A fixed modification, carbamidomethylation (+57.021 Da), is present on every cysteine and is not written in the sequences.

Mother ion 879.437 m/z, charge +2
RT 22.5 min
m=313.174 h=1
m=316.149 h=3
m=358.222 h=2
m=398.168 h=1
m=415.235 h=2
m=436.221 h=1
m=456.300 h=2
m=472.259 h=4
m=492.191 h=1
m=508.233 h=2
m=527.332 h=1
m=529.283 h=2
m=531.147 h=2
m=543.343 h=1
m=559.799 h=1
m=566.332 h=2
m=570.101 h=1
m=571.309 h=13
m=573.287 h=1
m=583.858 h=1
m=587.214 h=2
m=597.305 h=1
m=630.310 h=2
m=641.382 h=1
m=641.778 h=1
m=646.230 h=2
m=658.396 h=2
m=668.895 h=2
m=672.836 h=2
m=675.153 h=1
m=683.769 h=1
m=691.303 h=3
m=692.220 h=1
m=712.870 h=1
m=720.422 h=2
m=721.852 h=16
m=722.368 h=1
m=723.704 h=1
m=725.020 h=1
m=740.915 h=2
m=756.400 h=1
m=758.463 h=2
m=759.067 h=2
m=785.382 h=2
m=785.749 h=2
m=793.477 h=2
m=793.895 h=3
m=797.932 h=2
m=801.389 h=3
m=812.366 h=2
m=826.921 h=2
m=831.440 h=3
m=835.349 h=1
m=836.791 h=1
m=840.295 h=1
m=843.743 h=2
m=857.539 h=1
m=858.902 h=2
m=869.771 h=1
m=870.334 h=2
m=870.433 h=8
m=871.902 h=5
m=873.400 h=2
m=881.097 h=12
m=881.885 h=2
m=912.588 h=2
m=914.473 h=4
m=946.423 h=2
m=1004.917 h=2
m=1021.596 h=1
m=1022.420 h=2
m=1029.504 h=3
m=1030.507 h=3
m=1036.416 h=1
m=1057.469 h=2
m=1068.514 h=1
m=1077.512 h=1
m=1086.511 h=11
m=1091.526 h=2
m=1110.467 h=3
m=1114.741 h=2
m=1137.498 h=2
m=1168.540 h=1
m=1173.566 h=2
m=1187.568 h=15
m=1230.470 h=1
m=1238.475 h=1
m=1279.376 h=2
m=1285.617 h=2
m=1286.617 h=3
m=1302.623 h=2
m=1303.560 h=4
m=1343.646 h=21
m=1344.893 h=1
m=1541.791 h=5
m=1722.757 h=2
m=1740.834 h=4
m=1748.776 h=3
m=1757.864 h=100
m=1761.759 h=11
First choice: SEVVGVTGDGTNDAPALR
Probability correct: 0.99
Modifications: none | Formula: C72H120N22O29 | Share of listed intensity explained: 56% | Bonds covered: 11 of 17 | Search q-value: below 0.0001
Matched peaks:
ion	m/z
b3	316.149
internal NDAP	398.168
y4	456.300
y5	527.332
b6	571.309
y15-H2O++	712.870
y15++	721.852
y7	756.400
y17-H2O++	826.921
parent-H2O++	870.433
y9	914.473
y10	1029.504
y10 isotope	1030.507
y11-H2O	1068.514
y11	1086.511
y12	1187.568
y13	1286.617
y14	1343.646
y16	1541.791
parent	1757.864

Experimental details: The sample was taken from Phytophthora nicotianae. Digestion protease: trypsin. Spectrometer: timsTOF Pro.